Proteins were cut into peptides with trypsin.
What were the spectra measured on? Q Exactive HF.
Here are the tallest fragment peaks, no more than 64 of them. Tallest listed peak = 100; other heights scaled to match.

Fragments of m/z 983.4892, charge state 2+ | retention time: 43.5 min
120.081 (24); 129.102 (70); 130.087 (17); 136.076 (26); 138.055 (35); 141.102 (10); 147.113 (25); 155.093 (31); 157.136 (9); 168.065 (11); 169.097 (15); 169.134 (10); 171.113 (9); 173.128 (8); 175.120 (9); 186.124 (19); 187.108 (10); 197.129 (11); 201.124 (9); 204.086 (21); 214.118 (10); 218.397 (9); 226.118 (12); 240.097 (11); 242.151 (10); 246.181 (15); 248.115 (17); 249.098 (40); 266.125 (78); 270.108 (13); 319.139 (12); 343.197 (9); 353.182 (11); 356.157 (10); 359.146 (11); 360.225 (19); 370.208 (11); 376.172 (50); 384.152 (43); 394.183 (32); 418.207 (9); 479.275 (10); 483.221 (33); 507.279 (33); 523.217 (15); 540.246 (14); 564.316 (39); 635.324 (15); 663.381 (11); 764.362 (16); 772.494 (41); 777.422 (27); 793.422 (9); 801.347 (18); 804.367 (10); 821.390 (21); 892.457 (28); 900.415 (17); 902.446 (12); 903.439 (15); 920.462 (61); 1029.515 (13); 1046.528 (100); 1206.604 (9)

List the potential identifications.
HQQLQEGVPGDNVGFNVK, 0.99

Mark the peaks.
120.081 F immonium, 129.102 y1-H2O, 130.087 y1-NH3, 147.113 y1, 169.134 internal VP-CO, 186.124 internal NV-CO, 197.129 internal VP, 214.118 internal NV, 242.151 internal QL, 246.181 y2, 248.115 b2-H2O, 249.098 b2-NH3, 266.125 b2, 270.108 internal PGD, 319.139 internal GFN, 343.197 y3-NH3, 360.225 y3, 370.208 internal QQL, 376.172 b3-H2O, 384.152 internal PGDN, 394.183 b3, 418.207 internal NVGF, 483.221 internal PGDNV, 564.316 y5, 635.324 b5, 663.381 y6, 764.362 b6, 777.422 y7, 804.367 b7-NH3, 821.390 b7, 892.457 y8, 902.446 b8-H2O, 903.439 b8-NH3, 920.462 b8, 1029.515 y10-NH3, 1046.528 y10

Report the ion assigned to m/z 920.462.
m/z 920.462 is identified as b8, representing the first 8 residues (HQQLQEGV), charge 1+.